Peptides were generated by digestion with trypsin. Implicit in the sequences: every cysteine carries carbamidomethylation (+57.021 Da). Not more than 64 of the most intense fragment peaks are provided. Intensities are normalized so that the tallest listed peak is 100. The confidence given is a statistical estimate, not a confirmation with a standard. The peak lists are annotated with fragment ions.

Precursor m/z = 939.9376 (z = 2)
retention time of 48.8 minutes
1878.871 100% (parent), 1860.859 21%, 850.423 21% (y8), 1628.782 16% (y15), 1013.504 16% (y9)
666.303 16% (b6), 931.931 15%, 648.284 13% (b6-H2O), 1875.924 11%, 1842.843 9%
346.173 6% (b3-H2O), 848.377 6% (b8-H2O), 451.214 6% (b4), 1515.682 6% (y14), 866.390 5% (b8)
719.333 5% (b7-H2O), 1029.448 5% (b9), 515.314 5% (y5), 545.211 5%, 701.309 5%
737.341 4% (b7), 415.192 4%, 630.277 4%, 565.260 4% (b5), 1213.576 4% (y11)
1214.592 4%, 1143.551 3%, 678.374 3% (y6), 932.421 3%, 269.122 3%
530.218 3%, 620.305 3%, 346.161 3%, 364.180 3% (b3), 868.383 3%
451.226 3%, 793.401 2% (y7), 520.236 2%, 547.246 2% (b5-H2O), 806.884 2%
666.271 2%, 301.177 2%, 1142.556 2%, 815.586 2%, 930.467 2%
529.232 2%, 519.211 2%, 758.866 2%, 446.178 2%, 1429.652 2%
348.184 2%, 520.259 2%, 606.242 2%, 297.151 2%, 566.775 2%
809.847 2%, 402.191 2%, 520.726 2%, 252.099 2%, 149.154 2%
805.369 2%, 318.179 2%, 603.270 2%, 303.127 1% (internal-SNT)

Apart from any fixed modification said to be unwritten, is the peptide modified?
None.

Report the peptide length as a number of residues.
17 amino acid residues.

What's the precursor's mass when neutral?
Neutral mass: 1877.861 Da; formula: (m/z − 1.00728) × 2.

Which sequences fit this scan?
{"YSISNTAEYGDYITGPK": "near certain, 99%"}

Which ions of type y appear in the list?
y5, y6, y7, y8, y9, y11, y14 and y15.

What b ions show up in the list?
b3, b4, b5, b6, b7, b8 and b9.

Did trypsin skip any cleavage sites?
Count: 0.

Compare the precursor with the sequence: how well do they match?
The error is -4.1 ppm, given a calculated m/z of 939.9414.